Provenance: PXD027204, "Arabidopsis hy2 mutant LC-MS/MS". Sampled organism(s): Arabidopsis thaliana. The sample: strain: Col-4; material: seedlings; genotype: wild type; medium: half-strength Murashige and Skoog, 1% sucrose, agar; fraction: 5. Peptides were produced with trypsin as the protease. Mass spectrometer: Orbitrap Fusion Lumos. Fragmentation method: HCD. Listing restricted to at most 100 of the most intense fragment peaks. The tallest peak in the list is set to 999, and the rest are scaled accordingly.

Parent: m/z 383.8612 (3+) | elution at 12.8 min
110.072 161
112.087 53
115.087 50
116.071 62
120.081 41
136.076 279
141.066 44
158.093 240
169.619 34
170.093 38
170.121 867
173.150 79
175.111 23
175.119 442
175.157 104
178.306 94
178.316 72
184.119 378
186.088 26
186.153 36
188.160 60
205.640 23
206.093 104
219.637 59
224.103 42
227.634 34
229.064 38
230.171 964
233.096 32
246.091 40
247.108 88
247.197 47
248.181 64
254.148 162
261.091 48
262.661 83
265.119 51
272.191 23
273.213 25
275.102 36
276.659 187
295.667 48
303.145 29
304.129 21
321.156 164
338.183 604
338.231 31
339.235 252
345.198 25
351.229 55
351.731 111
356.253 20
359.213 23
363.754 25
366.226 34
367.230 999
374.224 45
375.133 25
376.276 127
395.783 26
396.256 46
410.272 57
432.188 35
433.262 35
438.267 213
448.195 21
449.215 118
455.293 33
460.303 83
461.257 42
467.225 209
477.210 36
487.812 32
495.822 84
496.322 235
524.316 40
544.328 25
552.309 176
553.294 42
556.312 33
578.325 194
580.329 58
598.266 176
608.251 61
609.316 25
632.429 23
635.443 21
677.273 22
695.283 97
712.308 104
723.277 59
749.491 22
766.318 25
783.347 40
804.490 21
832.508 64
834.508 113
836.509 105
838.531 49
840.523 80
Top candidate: (tmt)-HANMEYR - confident, 99%
Modified residues: a TMT 6/10/11-plex tag on the N-terminus
Formula: C46[13C]4H77N14[15N]O14S
Error: +1.6 ppm
Explained intensity: 57%
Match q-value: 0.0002
Residues the ladder does not order: none
Fragment annotation: 110.072: immonium H, 112.087: immonium R-17, 136.076: immonium Y, 158.093: y1-17, 175.119: y1, 184.119: b1^2+, 186.088: internal AN, 219.637: b2^2+, 230.171: tag ion, 233.096: internal ME-28, 246.091: internal NM, 261.091: internal ME, 276.659: b3^2+, 321.156: y2-17, 338.183: y2, 339.235: a1, 367.230: b1, 375.133: internal NME, 410.272: a2, 438.267: b2, 449.215: y3-18, 467.225: y3, 524.316: a3, 552.309: b3, 598.266: y4, 695.283: y5-17, 712.308: y5, 766.318: y6-17, 783.347: y6